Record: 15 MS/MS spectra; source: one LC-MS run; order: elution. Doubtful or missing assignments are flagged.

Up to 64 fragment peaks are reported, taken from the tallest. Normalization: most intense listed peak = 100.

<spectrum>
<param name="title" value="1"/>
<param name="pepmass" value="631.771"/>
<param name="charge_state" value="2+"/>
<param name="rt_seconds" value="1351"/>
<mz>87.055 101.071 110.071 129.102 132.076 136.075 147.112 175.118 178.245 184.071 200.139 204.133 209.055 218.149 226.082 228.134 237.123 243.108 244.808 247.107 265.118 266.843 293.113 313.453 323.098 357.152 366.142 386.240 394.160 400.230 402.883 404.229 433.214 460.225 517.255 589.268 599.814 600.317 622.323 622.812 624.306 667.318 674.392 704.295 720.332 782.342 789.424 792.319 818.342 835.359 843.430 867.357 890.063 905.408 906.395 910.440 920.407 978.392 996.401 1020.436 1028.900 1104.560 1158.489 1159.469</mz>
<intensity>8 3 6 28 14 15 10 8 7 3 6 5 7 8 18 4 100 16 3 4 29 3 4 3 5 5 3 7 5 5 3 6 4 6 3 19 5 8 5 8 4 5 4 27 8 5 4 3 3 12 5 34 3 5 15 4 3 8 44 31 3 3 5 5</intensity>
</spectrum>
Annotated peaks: 147.112: y1 +K, 218.149: y2 +A, 404.229: y3 +W, 720.332: y6 +SND, 835.359: y7 +N[Deamidated], 906.395: y8 +A, 1020.436: y9 +N, 243.108: b2 +NQ, 357.152: b3 +N, 129.102: y1-H2O, 200.139: y2-H2O, 226.082: b2-NH3, 87.055: a1, 101.071: Imm-Q
Sequence: NQNAN[Deamidated]SNDWAK [strong, 95%]
Modifications: deamidation on N5

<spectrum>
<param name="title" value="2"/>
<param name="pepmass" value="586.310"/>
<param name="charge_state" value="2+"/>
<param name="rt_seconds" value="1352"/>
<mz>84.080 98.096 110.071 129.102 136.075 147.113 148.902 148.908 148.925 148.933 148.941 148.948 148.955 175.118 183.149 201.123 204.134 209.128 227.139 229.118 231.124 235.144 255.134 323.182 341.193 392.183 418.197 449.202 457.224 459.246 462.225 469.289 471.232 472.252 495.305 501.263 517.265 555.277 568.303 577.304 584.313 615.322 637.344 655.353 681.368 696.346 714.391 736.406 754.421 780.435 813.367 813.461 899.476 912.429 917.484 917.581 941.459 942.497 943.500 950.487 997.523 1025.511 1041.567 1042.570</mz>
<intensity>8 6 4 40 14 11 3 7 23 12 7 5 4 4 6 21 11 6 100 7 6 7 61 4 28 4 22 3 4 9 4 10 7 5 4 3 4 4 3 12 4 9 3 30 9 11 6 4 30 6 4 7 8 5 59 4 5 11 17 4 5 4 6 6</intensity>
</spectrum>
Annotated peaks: 147.113: y1 +K, 204.134: y2 +G, 341.193: y3 +H, 469.289: y4 +K, 584.313: y5 +D, 655.353: y6 +A, 754.421: y7 +V, 917.484: y8 +Y, 459.246: y8 2+, 255.134: b2 +[Delta:H(2)C(2)]-EV, 418.197: b3 +Y, 517.265: b4 +V, 1025.511: b9, 129.102: y1-H2O, 323.182: y3-H2O, 637.344: y6-H2O, 736.406: y7-H2O, 899.476: y8-H2O, 227.139: a2, 577.304: p-H2O 2+, 449.202: YVAD internal, 84.080: Imm-K-NH3, 110.071: Imm-H, 136.075: Imm-Y
Sequence: [Delta:H(2)C(2)]-EVYVADKHGK [strong, 85%]
Modifications: an acetaldehyde adduct on the N-terminus

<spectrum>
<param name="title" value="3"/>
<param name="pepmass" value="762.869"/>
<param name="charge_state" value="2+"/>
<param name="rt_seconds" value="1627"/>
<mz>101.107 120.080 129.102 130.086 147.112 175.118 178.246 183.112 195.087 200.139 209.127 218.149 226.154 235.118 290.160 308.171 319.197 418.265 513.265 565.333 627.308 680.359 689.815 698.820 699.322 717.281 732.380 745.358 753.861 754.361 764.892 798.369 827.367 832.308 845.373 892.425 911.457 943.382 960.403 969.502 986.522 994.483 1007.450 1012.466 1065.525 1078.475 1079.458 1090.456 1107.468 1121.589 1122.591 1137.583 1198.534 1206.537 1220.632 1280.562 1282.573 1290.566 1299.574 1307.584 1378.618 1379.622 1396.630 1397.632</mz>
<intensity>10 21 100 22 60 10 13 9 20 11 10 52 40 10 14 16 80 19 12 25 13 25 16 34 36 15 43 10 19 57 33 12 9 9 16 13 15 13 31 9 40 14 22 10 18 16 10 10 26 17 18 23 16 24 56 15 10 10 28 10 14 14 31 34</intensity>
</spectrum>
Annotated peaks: 147.112: y1 +K, 218.149: y2 +A, 319.197: y3 +T, 418.265: y4 +V, 565.333: y5 +F, 680.359: y6 +D, 1012.466: y8 +NW[Dioxidation], 1198.534: y10 +GE, 1299.574: y11 +T, 1396.630: y12 +P, 698.820: y12 2+, 226.154: b2 +KP, 513.265: b5 +TGE, 627.308: b6 +N, 845.373: b7 +W[Dioxidation], 960.403: b8 +D, 1107.468: b9 +F, 1206.537: b10 +V, 1307.584: b11 +T, 1378.618: b12 +A, 689.815: b12 2+, 129.102: y1-H2O, 130.086: y1-NH3, 200.139: y2-H2O, 209.127: b2-NH3, 827.367: b7-H2O, 943.382: b8-NH3, 1290.566: b11-NH3, 101.107: a1, 753.861: p-H2O 2+, 754.361: p-NH3 2+, 717.281: PTGENW[Dioxidation] internal, 120.080: Imm-F, 699.322: y12 2+ isotope, 1379.622: b12 isotope, 1397.632: y12 isotope
Sequence: KPTGENW[Dioxidation]DFVTAK [strong, 90%]
Modifications: dioxidation on W7

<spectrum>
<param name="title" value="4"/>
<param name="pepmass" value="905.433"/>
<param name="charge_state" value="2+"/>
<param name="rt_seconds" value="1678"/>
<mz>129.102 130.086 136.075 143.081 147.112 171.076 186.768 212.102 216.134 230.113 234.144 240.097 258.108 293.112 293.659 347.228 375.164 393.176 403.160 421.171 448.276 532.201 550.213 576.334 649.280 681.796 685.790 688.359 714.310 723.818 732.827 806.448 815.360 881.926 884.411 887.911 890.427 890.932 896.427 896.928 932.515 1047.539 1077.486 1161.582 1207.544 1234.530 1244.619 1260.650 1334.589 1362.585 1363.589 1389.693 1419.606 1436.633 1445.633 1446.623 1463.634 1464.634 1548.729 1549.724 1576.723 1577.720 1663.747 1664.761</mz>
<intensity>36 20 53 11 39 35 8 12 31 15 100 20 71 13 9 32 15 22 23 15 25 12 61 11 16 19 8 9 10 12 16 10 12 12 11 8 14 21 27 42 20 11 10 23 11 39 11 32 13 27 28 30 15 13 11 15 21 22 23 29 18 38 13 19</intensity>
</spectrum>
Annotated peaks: 147.112: y1 +K, 234.144: y2 +S, 347.228: y3 +L, 448.276: y4 +T, 576.334: y5 +Q, 932.515: y8 +RAE, 1047.539: y9 +D, 1161.582: y10 +N, 1260.650: y11 +V, 1389.693: y12 +E, 171.076: b2 +[Delta:H(2)C(2)]-SG, 258.108: b3 +S, 421.171: b4 +Y, 550.213: b5 +E, 649.280: b6 +V, 1234.530: b11, 1362.585: b12 +Q, 681.796: b12 2+, 1463.634: b13 +T, 1576.723: b14 +L, 1663.747: b15 +S, 129.102: y1-H2O, 130.086: y1-NH3, 216.134: y2-H2O, 240.097: b3-H2O, 403.160: b4-H2O, 532.201: b5-H2O, 1445.633: b13-H2O, 143.081: a2, 230.113: a3, 393.176: a4, 1334.589: a12, 1548.729: a14, 896.427: p-H2O 2+, 293.112: YE internal, 136.075: Imm-Y, 896.928: p-H2O 2+ isotope, 1363.589: b12 isotope, 1464.634: b13 isotope, 1549.724: a14 isotope, 1664.761: b15 isotope
Sequence: [Delta:H(2)C(2)]-SGSYEVNDRAEQTLSK [moderate, 80%]

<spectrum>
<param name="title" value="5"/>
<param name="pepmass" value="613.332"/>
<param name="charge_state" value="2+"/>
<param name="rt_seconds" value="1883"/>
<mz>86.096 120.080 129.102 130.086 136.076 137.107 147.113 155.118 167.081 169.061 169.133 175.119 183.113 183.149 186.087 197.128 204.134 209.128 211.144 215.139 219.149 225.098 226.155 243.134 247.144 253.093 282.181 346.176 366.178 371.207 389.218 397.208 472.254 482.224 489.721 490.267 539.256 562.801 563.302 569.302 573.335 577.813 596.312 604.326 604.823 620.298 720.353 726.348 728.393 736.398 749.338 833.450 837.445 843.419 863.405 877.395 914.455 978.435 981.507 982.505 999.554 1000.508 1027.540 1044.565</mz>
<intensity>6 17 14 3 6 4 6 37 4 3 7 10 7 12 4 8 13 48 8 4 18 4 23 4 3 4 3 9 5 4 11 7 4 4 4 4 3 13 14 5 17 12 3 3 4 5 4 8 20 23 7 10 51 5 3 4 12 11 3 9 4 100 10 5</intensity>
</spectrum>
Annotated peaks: 175.119: y1 +R, 573.335: y5, 736.398: y6 +Y, 837.445: y7 +T, 1000.508: y8 +Y, 226.155: b2 +[Delta:H(2)C(2)]-AK, 389.218: b3 +Y, 490.267: b4 +T, 982.505: y8-H2O, 209.128: b2-NH3, 371.207: b3-H2O, 472.254: b4-H2O, 604.326: p-H2O 2+, 604.823: p-NH3 2+, 215.139: LE-CO internal, 243.134: LE internal, 86.096: Imm-L/I, 136.076: Imm-Y
Sequence: [Delta:H(2)C(2)]-AKYTYGVLER [weak, 50%]

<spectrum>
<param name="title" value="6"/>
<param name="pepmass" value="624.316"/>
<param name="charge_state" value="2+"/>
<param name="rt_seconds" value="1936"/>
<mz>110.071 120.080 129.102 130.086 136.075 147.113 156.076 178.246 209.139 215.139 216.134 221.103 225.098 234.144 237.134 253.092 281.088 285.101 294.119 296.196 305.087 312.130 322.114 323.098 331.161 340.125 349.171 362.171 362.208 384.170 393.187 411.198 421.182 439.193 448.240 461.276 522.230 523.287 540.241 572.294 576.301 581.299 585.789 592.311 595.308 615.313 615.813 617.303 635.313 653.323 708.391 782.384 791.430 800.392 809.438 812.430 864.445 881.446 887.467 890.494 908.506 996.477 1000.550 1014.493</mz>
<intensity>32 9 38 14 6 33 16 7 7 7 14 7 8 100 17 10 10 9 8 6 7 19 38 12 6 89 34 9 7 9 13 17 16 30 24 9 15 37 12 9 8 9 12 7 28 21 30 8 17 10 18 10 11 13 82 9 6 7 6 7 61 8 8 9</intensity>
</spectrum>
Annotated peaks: 147.113: y1 +K, 234.144: y2 +S, 349.171: y3 +D, 448.240: y4 +V, 595.308: y5 +F, 708.391: y6 +L, 809.438: y7 +T, 908.506: y8 +V, 523.287: y9 2+ +H, 340.125: b3 +SN[Deamidated]H, 439.193: b4 +V, 540.241: b5 +T, 653.323: b6 +L, 800.392: b7 +F, 1014.493: b9 +VD, 129.102: y1-H2O, 130.086: y1-NH3, 216.134: y2-H2O, 331.161: y3-H2O, 791.430: y7-H2O, 890.494: y8-H2O, 322.114: b3-H2O, 323.098: b3-NH3, 421.182: b4-H2O, 522.230: b5-H2O, 635.313: b6-H2O, 782.384: b7-H2O, 881.446: b8-H2O, 996.477: b9-H2O, 312.130: a3, 411.198: a4, 615.313: p-H2O 2+, 209.139: HV-CO internal, 215.139: TL internal, 225.098: N[Deamidated]H-CO internal, 237.134: HV internal, 253.092: N[Deamidated]H internal, 362.171: FVD internal, 362.208: TLF internal, 461.276: VTLF internal, 110.071: Imm-H, 120.080: Imm-F, 615.813: p-H2O 2+ isotope
Sequence: SN[Deamidated]HVTLFVDSK [strong, 95%]
Modifications: deamidation on N2

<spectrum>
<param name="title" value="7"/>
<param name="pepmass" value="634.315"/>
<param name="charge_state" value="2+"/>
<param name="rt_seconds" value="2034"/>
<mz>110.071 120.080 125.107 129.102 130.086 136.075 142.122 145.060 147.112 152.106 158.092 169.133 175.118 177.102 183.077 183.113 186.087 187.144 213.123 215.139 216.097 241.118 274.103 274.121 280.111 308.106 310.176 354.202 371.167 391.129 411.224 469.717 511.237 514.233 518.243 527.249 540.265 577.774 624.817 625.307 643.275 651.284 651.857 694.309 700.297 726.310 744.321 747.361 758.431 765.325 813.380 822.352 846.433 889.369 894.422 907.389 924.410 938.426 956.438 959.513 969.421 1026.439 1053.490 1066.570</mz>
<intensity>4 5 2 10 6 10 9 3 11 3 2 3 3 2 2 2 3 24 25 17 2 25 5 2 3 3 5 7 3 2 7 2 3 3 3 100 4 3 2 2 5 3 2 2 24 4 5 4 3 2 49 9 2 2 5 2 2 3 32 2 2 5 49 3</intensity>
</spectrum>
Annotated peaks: 147.112: y1 +K, 310.176: y2 +Y, 411.224: y3 +T, 540.265: y4 +E, 700.297: y5 +C[Carbamidomethyl], 813.380: y6 +L, 956.438: y7 +E[Methyl], 1053.490: y8 +P, 527.249: y8 2+, 577.774: y9 2+ +T, 215.139: b2 +LT, 129.102: y1-H2O, 130.086: y1-NH3, 938.426: y7-H2O, 469.717: y7-H2O 2+, 518.243: y8-H2O 2+, 187.144: a2, 625.307: p-H2O 2+, 213.123: PE[Methyl]-CO internal, 241.118: PE[Methyl] internal, 274.121: LC[Carbamidomethyl] internal, 354.202: PE[Methyl]L internal, 391.129: C[Carbamidomethyl]ET internal, 514.233: PE[Methyl]LC[Carbamidomethyl] internal, 643.275: PE[Methyl]LC[Carbamidomethyl]E internal, 744.321: PE[Methyl]LC[Carbamidomethyl]ET internal, 136.075: Imm-Y
Sequence: LTPE[Methyl]LC[Carbamidomethyl]ETYK [strong, 90%]
Modifications: methylation on E4 and carbamidomethylation on C6

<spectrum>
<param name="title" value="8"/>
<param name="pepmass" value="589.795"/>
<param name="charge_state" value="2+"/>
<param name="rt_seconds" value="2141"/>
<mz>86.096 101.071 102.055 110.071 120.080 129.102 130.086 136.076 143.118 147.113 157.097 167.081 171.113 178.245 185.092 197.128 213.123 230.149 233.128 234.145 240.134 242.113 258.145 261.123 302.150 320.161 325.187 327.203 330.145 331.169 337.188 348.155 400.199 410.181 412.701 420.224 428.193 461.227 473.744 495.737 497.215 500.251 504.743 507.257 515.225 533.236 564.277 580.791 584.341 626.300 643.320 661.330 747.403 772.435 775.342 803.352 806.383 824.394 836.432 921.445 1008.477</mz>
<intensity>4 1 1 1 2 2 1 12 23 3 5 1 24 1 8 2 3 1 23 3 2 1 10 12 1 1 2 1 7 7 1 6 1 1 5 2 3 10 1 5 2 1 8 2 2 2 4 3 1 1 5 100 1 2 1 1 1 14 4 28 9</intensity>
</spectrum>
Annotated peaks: 147.113: y1 +K, 234.145: y2 +S, 507.257: y4 +AW[Oxidation], 564.277: y5 +G, 661.330: y6 +P, 331.169: y6 2+, 824.394: y7 +Y, 412.701: y7 2+, 921.445: y8 +P, 461.227: y8 2+, 1008.477: y9 +S, 504.743: y9 2+, 171.113: b2 +GL, 258.145: b3 +S, 129.102: y1-H2O, 130.086: y1-NH3, 643.320: y6-H2O, 806.383: y7-H2O, 495.737: y9-H2O 2+, 240.134: b3-H2O, 337.188: b4-H2O, 500.251: b5-H2O, 143.118: a2, 230.149: a3, 580.791: p-H2O 2+, 157.097: SP-CO internal, 167.081: SP-H2O internal, 185.092: SP internal, 233.128: PY-CO internal, 261.123: PY internal, 330.145: SPY-H2O internal, 348.155: SPY internal, 428.193: PGAW[Oxidation] internal, 515.225: PGAW[Oxidation]S internal, 86.096: Imm-L/I, 136.076: Imm-Y
Sequence: GLSPYPGAW[Oxidation]SK [weak, 45%] / GLSPYP[Oxidation]GAWSK [very weak, 5%]

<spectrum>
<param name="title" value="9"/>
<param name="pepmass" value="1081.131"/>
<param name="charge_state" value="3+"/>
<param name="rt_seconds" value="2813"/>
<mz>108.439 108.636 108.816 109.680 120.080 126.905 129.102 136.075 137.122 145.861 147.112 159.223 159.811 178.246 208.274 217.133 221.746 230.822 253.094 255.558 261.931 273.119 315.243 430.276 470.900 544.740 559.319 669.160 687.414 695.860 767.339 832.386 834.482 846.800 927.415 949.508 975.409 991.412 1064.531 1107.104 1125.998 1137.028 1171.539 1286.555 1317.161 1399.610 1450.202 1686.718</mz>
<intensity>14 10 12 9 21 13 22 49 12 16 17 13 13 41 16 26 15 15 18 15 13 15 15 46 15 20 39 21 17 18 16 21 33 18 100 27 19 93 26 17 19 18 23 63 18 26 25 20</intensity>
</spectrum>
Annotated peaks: 430.276: y4, 559.319: y5 +E, 687.414: y6 +K, 834.482: y7 +F, 949.508: y8 +D, 1064.531: y9 +D, 1286.555: y10 +C[Cysteinyl], 1399.610: y11 +I, 1125.998: y19 2+, 991.412: b8, 544.740: b9 2+ +P, 927.415: b8-CH4SO, 1171.539: b10-CH4SO, 273.119: TGN internal, 120.080: Imm-F, 136.075: Imm-Y
Sequence: IDRNETM[Oxidation]DPFYGTGNDIC[Cysteinyl]DDFKEALAR [weak, 40%]

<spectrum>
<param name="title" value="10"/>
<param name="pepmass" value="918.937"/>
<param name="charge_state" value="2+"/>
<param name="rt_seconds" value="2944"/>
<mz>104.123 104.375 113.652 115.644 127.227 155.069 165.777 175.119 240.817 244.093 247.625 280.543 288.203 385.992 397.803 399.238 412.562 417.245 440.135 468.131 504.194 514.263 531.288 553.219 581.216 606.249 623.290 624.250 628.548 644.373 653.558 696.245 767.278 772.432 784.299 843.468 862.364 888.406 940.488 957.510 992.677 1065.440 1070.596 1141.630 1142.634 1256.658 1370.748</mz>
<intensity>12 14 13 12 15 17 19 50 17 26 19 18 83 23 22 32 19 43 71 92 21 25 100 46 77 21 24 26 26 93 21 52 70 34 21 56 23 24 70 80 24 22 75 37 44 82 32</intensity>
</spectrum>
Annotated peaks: 175.119: y1 +R, 288.203: y2 +L, 417.245: y3 +E, 531.288: y4 +N, 644.373: y5 +I, 772.432: y6 +Q, 843.468: y7 +A, 957.510: y8 +N, 1070.596: y9 +L, 1141.630: y10 +A, 1256.658: y11 +D, 244.093: b2 +DQ, 468.131: b4 +AE[Cation:Al], 581.216: b5 +I, 696.245: b6 +D, 767.278: b7 +A, 1065.440: b10 +LNA, 399.238: y3-H2O, 514.263: y4-NH3, 940.488: y8-NH3, 440.135: a4, 553.219: a5, 1142.634: y10 isotope
Sequence: DQAEIDALNAQINELR + an aluminium ion in place of three protons (+23.958 Da) (site open) [strong, 90%]

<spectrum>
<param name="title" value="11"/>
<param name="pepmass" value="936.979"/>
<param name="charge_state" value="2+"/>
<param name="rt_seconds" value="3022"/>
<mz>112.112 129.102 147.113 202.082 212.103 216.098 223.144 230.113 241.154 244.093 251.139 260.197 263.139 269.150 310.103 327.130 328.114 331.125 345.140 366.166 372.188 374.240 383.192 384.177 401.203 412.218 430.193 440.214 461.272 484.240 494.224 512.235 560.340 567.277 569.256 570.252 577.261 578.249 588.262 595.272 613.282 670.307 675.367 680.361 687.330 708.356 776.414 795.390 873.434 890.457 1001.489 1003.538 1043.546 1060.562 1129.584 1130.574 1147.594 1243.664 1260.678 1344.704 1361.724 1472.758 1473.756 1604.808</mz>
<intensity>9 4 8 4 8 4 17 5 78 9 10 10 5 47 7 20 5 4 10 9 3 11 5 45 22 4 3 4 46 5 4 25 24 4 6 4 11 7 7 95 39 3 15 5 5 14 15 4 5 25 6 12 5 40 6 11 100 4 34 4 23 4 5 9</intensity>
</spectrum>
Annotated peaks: 147.113: y1 +K, 260.197: y2 +L, 374.240: y3 +N, 461.272: y4 +S, 560.340: y5 +V, 675.367: y6 +D, 776.414: y7 +T, 890.457: y8 +N, 1003.538: y9 +L, 1060.562: y10 +G, 1147.594: y11 +S, 1260.678: y12 +I, 1361.724: y13 +T, 1604.808: y15 +DQ, 269.150: b2 +[Delta:H(2)C(2)]-EL, 384.177: b3 +D, 512.235: b4 +Q, 613.282: b5 +T, 129.102: y1-H2O, 873.434: y8-NH3, 1043.546: y10-NH3, 1129.584: y11-H2O, 1130.574: y11-NH3, 1344.704: y13-NH3, 1472.758: y14-NH3, 251.139: b2-H2O, 366.166: b3-H2O, 494.224: b4-H2O, 595.272: b5-H2O, 708.356: b6-H2O, 795.390: b7-H2O, 241.154: a2, 484.240: a4, 202.082: SN internal, 212.103: QT-H2O internal, 216.098: NT internal, 230.113: QT internal, 244.093: DQ internal, 327.130: DQT-H2O internal, 331.125: NTD internal, 345.140: DQT internal, 372.188: SGLN internal, 430.193: NTDV internal, 1473.756: y14-NH3 isotope
Sequence: [Delta:H(2)C(2)]-ELDQTISGLNTDVSNLK [strong, 90%]
Modifications: an acetaldehyde adduct on the N-terminus

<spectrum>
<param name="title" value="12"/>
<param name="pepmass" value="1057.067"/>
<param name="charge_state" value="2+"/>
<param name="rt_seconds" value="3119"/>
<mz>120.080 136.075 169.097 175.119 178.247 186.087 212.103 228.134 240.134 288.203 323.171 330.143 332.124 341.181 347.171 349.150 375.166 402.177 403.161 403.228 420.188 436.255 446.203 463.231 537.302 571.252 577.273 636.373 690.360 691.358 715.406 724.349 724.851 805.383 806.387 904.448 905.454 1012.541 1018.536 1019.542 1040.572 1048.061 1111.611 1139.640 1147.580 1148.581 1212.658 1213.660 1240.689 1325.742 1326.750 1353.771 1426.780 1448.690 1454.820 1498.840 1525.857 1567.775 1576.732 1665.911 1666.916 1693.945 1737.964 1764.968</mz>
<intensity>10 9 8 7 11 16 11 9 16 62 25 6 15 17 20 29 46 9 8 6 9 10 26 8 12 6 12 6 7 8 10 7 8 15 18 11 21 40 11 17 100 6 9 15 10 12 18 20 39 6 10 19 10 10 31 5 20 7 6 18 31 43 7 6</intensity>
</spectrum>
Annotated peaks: none made
Sequence: no confident match

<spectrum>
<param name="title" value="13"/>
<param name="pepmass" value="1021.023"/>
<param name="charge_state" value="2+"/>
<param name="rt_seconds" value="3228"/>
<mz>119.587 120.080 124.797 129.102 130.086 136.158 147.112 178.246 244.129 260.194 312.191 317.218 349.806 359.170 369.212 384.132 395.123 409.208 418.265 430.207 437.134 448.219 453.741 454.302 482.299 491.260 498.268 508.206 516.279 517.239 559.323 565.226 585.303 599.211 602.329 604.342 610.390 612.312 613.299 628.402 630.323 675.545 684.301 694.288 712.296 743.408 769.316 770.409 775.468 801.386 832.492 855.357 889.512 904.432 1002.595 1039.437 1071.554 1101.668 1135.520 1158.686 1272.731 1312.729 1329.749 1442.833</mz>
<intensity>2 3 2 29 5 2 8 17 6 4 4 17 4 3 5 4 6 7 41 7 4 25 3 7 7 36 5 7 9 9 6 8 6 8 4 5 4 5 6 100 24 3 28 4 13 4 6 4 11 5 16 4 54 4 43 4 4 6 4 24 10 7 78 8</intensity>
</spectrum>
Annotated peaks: 147.112: y1 +K, 260.194: y2 +L, 317.218: y3 +G, 418.265: y4 +T, 628.402: y6 +PI, 775.468: y7 +F, 832.492: y8 +G, 889.512: y9 +G, 1002.595: y10 +L, 1101.668: y11 +V, 1158.686: y12 +G, 1272.731: y13 +N, 1329.749: y14 +G, 1442.833: y15 +L, 448.219: b4, 599.211: b5 +C[Trioxidation], 712.296: b6 +L, 769.316: b7 +G, 129.102: y1-H2O, 130.086: y1-NH3, 610.390: y6-H2O, 1312.729: y14-NH3, 430.207: b4-H2O, 694.288: b6-H2O, 684.301: a6, 244.129: KD internal, 312.191: PIT internal, 359.170: GGFP internal, 369.212: PITG internal, 395.123: KDC[Trioxidation] internal, 437.134: DC[Trioxidation]LG internal, 482.299: PITGL internal, 508.206: KDC[Trioxidation]L internal, 120.080: Imm-F
Sequence: GFKDC[Trioxidation]LGNGVLGGFPITGLK [strong, 90%]
Modifications: trioxidation on C5

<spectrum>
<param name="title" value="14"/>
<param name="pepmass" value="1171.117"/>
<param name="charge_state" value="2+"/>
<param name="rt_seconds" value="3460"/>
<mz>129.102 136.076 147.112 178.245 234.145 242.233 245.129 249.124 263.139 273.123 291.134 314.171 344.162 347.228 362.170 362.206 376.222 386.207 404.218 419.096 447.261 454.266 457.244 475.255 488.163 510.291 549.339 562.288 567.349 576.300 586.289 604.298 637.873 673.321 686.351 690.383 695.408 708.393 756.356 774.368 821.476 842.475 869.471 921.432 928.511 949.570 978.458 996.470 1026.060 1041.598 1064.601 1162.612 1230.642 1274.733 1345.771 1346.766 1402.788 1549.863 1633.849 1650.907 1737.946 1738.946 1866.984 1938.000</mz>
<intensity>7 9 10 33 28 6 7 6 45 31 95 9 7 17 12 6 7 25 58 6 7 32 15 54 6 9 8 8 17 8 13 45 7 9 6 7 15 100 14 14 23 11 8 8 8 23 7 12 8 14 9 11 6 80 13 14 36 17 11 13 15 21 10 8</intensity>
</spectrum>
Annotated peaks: 147.112: y1 +K, 234.145: y2 +S, 347.228: y3 +L, 510.291: y4 +Y, 708.393: y6 +PT, 821.476: y7 +L, 949.570: y8 +K, 1064.601: y9 +D, 1274.733: y11 +PL, 637.873: y11 2+, 1345.771: y12 +A, 1402.788: y13 +G, 1549.863: y14 +F, 1650.907: y15 +T, 1737.946: y16 +S, 869.471: y16 2+, 1866.984: y17 +E, 1026.060: y19 2+ +LA, 291.134: b2 +[Acetyl]-TF, 404.218: b3 +L, 475.255: b4 +A, 604.298: b5 +E, 996.470: b9, 1633.849: b15, 129.102: y1-H2O, 690.383: y6-H2O, 273.123: b2-H2O, 386.207: b3-H2O, 457.244: b4-H2O, 586.289: b5-H2O, 673.321: b6-H2O, 774.368: b7-H2O, 921.432: b8-H2O, 978.458: b9-H2O, 263.139: a2, 376.222: a3, 447.261: a4, 576.300: a5, 1162.612: p-NH3 2+, 249.124: TF internal, 314.171: LAE internal, 344.162: PTY-H2O internal, 362.170: PTY internal, 454.266: PLDK internal, 562.288: PTYLS internal, 567.349: PLDKL internal, 136.076: Imm-Y, 1346.766: y12 isotope, 1738.946: y16 isotope
Sequence: [Acetyl]-TFLAESTFGAPLDKLPTYLSK [strong, 85%]
Modifications: acetylation on the N-terminus

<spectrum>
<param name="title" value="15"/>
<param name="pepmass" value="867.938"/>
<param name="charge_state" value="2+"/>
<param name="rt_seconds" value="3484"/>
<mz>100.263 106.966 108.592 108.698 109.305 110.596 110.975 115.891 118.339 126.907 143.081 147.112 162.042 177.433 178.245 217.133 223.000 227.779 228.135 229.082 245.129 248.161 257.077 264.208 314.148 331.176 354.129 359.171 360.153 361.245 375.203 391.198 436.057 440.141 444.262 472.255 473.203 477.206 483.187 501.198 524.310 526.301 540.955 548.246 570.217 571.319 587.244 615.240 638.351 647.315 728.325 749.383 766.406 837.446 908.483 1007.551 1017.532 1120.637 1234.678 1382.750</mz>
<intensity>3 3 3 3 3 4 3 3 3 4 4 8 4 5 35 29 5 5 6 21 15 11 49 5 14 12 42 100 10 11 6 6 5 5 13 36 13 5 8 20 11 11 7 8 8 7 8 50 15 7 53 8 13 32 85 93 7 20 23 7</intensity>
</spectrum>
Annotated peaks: 147.112: y1 +K, 248.161: y2 +T, 361.245: y3 +I, 524.310: y4 +Y, 638.351: y5 +N, 766.406: y6 +Q, 837.446: y7 +A, 908.483: y8 +A, 1007.551: y9 +V, 1120.637: y10 +I, 1234.678: y11 +N, 257.077: b2 +[Delta:H(2)C(2)]-DD, 354.129: b3 +P, 501.198: b4 +F, 615.240: b5 +N, 728.325: b6 +I, 749.383: y6-NH3, 483.187: b4-H2O, 229.082: a2, 473.203: a4, 587.244: a5, 143.081: AA internal, 217.133: PF-CO internal, 228.135: NI internal, 245.129: PF internal, 314.148: AQN internal, 359.171: PFN internal, 360.153: DPF internal, 375.203: FNI internal, 391.198: NYI internal, 472.255: PFNI internal, 477.206: AQNY internal
Sequence: [Delta:H(2)C(2)]-DDPFNIVAAQNYITK [strong, 90%]
Modifications: an acetaldehyde adduct on the N-terminus

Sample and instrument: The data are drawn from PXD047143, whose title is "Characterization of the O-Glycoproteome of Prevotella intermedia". organism=Prevotella intermedia ATCC 25611 = DSM 20706. Sample conditions: strain: ATCC 25611. Protein digestion was performed with trypsin. MS/MS acquired on Orbitrap Fusion Lumos.